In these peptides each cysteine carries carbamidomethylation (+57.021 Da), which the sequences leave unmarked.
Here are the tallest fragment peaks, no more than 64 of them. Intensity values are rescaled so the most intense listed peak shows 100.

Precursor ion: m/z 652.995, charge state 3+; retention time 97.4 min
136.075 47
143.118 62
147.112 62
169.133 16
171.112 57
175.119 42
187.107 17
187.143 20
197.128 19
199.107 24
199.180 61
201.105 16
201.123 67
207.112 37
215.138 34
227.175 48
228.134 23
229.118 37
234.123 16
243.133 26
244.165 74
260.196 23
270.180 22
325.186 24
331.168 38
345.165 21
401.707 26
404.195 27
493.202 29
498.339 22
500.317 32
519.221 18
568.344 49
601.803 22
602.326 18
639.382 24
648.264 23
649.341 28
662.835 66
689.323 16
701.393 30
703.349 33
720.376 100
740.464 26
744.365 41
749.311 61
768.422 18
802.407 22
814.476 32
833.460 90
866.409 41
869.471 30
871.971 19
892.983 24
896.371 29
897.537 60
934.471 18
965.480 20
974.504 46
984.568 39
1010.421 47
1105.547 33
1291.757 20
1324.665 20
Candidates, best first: {"VQAHAAAALINFTEDCPK as its M+1 isotope": "probable, 90%"}
Mods: only the fixed ones | Elemental formula: C85H134N24O27S | Bonds covered: 12 of 17 | Stretches of unproven order: V1-Q2, A3-A7
Assigned peaks: 147.11 [y1]; 228.13 [b2]; 244.17 [y2]; 404.20 [y3]; 519.22 [y4]; 648.26 [y5]; 649.34 [b7]; 703.35 [b8-NH3]; 720.38 [b8]; 749.31 [y6]; 833.46 [b9]; 896.37 [y7]; 1010.42 [y8]
Likely also present: VAPEEHPVLLTEAPLNPK [z=3] - 171.11 [b2]; 568.34 [y5]; 639.38 [y6]; 768.42 [y7]; 869.47 [y8]; 1291.76 [y12]

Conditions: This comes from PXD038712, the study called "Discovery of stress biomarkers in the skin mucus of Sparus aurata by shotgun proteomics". The sample was taken from Sparus aurata. Experimental condition: material: skin mucus; treatment: hypoxia. Digestion protease: trypsin. Data acquired on Q Exactive.